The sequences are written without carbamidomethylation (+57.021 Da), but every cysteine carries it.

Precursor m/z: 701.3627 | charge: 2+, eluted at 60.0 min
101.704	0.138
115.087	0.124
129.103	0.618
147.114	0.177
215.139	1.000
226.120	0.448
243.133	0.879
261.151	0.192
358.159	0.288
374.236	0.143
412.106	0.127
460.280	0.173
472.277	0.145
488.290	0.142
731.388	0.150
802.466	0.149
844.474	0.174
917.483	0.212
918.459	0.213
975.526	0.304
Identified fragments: 215.139 -> a2, 243.133 -> b2, 129.103 -> y1-H2O, 358.159 -> LED internal, 917.483 -> y8, 261.151 -> y2, 147.114 -> y1, 374.236 -> y3, 488.290 -> y4
Assignment: IELEDVSQNLNK
Probability: 99%
Alternatives: none close
Explained intensity: 63%
Bonds covered: 6 of 11
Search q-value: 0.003
Species: Streptococcus pneumoniae
Neutral mass: 1400.711 Da
Order taken from the database: I1-E2, L3-E4, D5-Q8

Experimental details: Species in the dataset: Streptococcus pneumoniae TIGR4 and Streptococcus pneumoniae D39. Enzyme used for proteolysis: trypsin. Acquisition instrument: Q Exactive HF.